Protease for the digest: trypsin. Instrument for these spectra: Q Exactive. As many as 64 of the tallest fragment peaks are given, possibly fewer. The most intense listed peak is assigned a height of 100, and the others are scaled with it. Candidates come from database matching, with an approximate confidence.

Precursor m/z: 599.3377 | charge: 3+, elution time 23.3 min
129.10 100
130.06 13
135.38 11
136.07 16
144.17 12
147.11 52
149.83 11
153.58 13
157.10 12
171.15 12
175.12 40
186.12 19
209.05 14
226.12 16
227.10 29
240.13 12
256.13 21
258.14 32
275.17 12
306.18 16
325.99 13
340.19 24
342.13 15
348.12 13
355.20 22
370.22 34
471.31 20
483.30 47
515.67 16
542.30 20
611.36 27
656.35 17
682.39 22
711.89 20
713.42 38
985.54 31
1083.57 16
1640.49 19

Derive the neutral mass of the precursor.
It comes to 1794.991 Da, via (m/z − 1.00728) × 3.

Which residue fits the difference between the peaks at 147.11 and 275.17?
Between the peaks lies a gap of 128.06, matching glutamine (Q), for which the residue mass is 128.06.

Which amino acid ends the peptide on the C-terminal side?
K, that is, lysine.

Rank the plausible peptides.
RAAAIQATGKDPELVQK (very strong)

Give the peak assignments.
147.11: y1, 275.17: y2, 713.42: y6, 370.22: b4, 483.30: b5, 611.36: b6, 306.18: b6^2, 682.39: b7, 1083.57: b11, 542.30: b11^2, 711.89: b14^2, 129.10: y1-H2O, 258.14: y2-NH3, 340.19: internal-PEL, 342.13: internal-DPE